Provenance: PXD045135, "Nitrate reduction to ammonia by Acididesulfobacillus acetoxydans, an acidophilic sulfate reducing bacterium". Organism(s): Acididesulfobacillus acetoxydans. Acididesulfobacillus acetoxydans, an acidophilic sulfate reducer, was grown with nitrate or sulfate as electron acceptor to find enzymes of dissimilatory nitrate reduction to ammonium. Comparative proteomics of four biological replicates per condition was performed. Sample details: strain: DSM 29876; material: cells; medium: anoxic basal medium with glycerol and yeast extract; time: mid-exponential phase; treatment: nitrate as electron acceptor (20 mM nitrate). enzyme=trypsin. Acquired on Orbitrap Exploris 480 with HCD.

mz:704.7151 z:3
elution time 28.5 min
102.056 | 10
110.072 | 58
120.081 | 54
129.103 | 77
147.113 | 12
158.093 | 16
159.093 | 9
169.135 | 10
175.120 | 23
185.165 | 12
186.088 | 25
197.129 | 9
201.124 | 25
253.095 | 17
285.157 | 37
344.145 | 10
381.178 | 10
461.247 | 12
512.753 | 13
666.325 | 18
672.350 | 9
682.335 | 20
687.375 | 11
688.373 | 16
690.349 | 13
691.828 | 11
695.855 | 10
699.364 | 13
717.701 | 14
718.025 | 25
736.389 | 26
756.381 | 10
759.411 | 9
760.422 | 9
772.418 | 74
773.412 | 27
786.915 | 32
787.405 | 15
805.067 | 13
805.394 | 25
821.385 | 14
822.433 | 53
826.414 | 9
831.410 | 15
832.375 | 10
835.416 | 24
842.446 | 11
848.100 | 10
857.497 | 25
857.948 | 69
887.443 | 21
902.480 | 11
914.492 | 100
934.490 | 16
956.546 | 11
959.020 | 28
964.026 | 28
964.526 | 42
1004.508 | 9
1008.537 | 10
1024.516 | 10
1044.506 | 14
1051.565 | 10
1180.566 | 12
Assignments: 175.120 = y1; 736.389 = y13^2; 786.915 = y14^2; 822.433 = y15^2; 857.948 = y16^2; 914.492 = y17^2; 964.026 = y18^2; 186.088 = b2; 285.157 = b3; 699.364 = y12-NH3^2; 158.093 = a2; 120.081 = immonium F; 964.526 = y18^2 isotope
Ranked matches:
1. NAVLAATGAAFNRLPMNPQR [0.90]
PTMs: none
Monoisotopic mass: 2111.1058 Da
Precursor mass error: +8.3 ppm
Matched intensity: 37%
Bond coverage: 7 of 19
Protein match: Aldehyde oxidase and xanthine dehydrogenase, a/b hammerhead domain protein (DEACI_2618, A0A8S0WPL8)
Residues: 733-752
Species: Acididesulfobacillus acetoxydans
Order not fixed by the main ion series: N1-A2, G8-Q19